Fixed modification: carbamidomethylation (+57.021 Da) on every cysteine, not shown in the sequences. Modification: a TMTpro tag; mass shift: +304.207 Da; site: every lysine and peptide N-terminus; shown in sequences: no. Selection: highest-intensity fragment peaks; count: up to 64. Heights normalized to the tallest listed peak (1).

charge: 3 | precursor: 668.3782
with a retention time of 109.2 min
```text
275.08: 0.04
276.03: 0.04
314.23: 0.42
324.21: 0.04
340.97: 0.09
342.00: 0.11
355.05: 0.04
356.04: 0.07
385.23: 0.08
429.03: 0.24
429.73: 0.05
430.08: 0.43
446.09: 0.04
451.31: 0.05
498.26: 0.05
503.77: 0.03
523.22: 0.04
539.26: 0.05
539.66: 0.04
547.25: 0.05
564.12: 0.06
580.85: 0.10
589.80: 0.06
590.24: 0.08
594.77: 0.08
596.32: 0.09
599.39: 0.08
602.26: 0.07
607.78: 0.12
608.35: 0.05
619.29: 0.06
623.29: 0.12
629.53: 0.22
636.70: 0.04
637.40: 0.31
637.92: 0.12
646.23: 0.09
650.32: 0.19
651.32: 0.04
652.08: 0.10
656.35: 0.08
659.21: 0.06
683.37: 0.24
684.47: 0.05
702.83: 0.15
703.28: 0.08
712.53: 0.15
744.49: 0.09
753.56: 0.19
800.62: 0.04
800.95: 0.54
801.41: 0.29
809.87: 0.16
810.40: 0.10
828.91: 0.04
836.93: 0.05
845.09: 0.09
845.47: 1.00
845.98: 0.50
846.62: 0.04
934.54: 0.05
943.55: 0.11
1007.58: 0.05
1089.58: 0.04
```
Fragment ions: y3 at 314.23 | y4 at 385.23 | y5 at 498.26 | y6 at 599.39 | y7 at 712.53 | b2 at 523.22 | b3 at 683.37 | b8++ at 590.24 | b9++ at 646.23 | b10++ at 702.83 | b11++ at 753.56 | b12++ at 809.87 | b13++ at 845.47 | b15++ at 943.55 | b8-H2O++ at 580.85 | b9-H2O++ at 637.40 | b11-H2O++ at 744.49 | b12-H2O++ at 800.95 | b15-H2O++ at 934.54 | b3 13C at 684.47
Call: FACPPEATLLTLAPVV
Match confidence: fairly confident
Alternative assignments: none
Monoisotopic mass: 2002.1134 Da; Precursor error: -0.3 ppm; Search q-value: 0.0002; Protein: Putative secreted protein (KY5_4328c, A0A291QCW4); Organism: Streptomyces formicae

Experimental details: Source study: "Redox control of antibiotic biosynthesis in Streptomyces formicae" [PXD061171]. The sample under study is from Streptomyces formicae. Conditions of this sample: material: whole-cell biomass; medium: SFM agar; time: 5 days growth. Enzyme used for proteolysis: trypsin. Acquisition details: instrument Orbitrap Eclipse, fragmentation CID. Expect fragment mass errors of up to 0.5 m/z.